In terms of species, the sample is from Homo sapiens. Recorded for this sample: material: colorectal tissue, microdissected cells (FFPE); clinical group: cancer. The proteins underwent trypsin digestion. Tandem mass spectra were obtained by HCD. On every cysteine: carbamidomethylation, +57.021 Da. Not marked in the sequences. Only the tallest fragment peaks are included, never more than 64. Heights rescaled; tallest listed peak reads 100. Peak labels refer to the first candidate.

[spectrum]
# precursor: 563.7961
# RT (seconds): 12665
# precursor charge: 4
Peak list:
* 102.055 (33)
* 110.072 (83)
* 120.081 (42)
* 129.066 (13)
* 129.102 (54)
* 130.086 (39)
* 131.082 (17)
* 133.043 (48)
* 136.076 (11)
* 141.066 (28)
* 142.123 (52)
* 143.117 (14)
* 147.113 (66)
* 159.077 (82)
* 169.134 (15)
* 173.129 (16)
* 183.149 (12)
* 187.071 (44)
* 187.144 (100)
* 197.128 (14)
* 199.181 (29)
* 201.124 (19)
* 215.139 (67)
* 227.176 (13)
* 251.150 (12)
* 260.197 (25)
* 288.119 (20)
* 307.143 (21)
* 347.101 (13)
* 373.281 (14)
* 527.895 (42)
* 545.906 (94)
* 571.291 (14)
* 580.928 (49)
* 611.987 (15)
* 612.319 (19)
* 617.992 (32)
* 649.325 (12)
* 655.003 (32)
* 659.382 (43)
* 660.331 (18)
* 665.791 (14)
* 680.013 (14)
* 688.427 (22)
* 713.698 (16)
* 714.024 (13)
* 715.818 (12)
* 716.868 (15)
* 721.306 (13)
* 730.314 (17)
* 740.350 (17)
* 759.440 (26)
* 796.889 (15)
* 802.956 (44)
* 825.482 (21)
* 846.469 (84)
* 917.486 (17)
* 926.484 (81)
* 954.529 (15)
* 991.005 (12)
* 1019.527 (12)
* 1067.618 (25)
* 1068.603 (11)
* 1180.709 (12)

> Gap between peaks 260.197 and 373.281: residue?
A difference of 113.084 is observed; it matches leucine or isoleucine (L/I), residue mass 113.084.

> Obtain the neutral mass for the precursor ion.
(m/z − 1.00728) × 4 = 2251.155 Da.

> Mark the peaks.
147.113 [y1], 260.197 [y2], 373.281 [y3], 187.144 [y3++], 688.427 [y6], 825.482 [y7], 954.529 [y8], 1067.618 [y9], 1180.709 [y10], 659.382 [y11++], 759.440 [y13++], 802.956 [y14++], 846.469 [y15++], 926.484 [y16++], 617.992 [y16+++], 991.005 [y17++], 1019.527 [y18++], 680.013 [y18+++], 713.698 [y19+++], 215.139 [b2], 129.102 [y1-H2O], 130.086 [y1-NH3], 917.486 [y16-H2O++], 197.128 [b2-H2O], 131.082 [int(TG-CO)], 141.066 [int(TG-H2O)], 159.077 [int(TG)], 173.129 [int(SI-CO)], 187.071 [int(GE)], 199.181 [int(LL-CO)], 201.124 [int(SI)], 227.176 [int(LL)], 251.150 [int(IH)], 288.119 [int(TGE)], 347.101 [int(GEC)], 102.055 [imm E], 110.072 [imm H], 133.043 [imm C(cam)]

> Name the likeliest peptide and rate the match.
1) ITGECSSSIHLLEHSVELLK (confidence 99%)

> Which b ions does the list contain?
b2.

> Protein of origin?
Focadhesin (FOCAD, Q5VW36), residues 282 to 301.

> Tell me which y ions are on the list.
y1, y2, y3, y6, y7, y8, y9, y10, y11, y13, y14, y15, y16, y17, y18 and y19.

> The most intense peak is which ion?
For m/z 187.144, the assignment is y3++: the last 3 residues (LLK), charge 2+.